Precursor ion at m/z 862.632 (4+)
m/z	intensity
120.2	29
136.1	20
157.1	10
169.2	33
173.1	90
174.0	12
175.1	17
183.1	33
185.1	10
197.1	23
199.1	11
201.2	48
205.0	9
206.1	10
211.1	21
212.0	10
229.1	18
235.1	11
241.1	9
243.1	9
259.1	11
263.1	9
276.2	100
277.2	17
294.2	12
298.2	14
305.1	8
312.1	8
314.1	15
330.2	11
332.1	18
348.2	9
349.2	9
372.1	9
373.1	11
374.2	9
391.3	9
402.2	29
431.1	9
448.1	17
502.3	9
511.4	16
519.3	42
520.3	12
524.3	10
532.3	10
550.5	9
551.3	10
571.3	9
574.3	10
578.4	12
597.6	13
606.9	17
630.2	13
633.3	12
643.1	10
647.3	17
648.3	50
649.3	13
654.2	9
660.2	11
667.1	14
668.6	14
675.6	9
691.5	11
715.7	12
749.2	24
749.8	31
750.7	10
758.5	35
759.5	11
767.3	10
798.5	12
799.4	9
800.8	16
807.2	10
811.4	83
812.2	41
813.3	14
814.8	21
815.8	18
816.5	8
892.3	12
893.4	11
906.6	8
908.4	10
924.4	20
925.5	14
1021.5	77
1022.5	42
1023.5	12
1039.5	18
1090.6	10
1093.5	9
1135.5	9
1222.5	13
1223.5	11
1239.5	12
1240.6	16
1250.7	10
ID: SLFGFSGSHSYS(+79.97)PITVESDFSNPLYEAGDTR
Est. probability: 30%
Could also be: SLFGFS(+79.97)GSHSYSPITVESDFSNPLYEAGDTR (prob. 25%); SLFGFSGS(+79.97)HSYSPITVESDFSNPLYEAGDTR (prob. 15%); SLFGFSGSHS(+79.97)YSPITVESDFSNPLYEAGDTR (prob. 15%)
The fragments leave the site open.
Organism: Mus musculus
Neutral mass: 3446.499 Da
Peak identities (best match):
  120.2 Imm-F
  136.1 Imm-Y
  157.1 y_1-H2O
  173.1 a_2
  175.1 y_1
  183.1 b_2-H2O
  201.2 b_2
  259.1 y_2-NH3
  276.2 y_2
  348.2 b_3
  391.3 y_3
  448.1 y_4
  502.3 y_5-NH3
  511.4 y_9²⁺
  519.3 y_5
  520.3 y_5 M+1
  524.3 a_5
  648.3 y_6
  649.3 y_6 M+1
  811.4 y_7
  812.2 y_7 M+1
  924.4 y_8
  925.5 y_8 M+1
  1021.5 y_9
  1022.5 y_9 M+1
  1090.6 y_20-H3PO4²⁺
  1135.5 y_10
  1222.5 y_11
  1223.5 y_11 M+1
  1239.5 b_12-H3PO4

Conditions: The sample comes from Mus musculus. Analysis was carried out on Orbitrap Fusion Lumos. Expect fragment mass errors of up to 0.5 m/z.